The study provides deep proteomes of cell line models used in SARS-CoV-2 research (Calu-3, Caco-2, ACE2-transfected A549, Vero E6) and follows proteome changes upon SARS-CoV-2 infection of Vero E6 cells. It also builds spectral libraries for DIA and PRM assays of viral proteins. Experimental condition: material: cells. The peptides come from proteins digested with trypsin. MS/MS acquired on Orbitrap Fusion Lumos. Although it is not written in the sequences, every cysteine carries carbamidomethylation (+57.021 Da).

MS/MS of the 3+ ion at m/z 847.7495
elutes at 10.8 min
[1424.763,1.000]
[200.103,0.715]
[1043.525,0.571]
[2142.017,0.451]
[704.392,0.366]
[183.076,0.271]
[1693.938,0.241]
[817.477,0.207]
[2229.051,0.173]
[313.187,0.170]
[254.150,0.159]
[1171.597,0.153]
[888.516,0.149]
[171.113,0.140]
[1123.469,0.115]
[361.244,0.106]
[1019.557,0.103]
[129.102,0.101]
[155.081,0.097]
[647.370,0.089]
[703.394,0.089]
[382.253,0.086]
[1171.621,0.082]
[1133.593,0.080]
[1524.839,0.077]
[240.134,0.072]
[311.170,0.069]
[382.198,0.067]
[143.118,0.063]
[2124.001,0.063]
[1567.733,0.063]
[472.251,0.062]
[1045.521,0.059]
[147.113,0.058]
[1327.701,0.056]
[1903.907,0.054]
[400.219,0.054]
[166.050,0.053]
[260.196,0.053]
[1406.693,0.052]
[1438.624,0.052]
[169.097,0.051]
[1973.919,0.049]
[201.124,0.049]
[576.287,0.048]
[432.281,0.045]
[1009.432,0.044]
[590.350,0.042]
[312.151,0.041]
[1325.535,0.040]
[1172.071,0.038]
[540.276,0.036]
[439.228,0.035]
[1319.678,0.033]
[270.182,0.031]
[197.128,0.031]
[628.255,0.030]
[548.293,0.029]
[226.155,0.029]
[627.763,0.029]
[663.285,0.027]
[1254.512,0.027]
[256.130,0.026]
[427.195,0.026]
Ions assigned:
- 200.103: b2
- 2142.017: y22
- 704.392: y8
- 183.076: b2-NH3
- 817.477: y9
- 2229.051: y23
- 313.187: b3
- 888.516: y10
- 171.113: int. LG
- 361.244: y3
- 1019.557: y11
- 129.102: y1-H2O
- 647.370: y7
- 1133.593: y12
- 240.134: int. PAA
- 311.170: int. PAAA
- 143.118: int. LG-CO
- 2124.001: y22-H2O
- 147.113: y1
- 400.219: b4
- 260.196: y2
- 169.097: int. PA
- 1973.919: y20
- 201.124: int. LS
- 432.281: y4
- 590.350: y6
- 439.228: int. PAAAAG
- 1319.678: y13
- 256.130: int. SPA
Peptide matches:
  AQLSPAAAAGHCSWNMALGGGTATLK	very strong
Elemental formula: C108H173N33O34S2
Calculated monoisotopic mass: 2540.2264 Da
Precursor error: +0.1 ppm
Matched intensity: 51%
Residues the ladder does not order: A1-Q2, P5-A6, A7-S13, G21-T22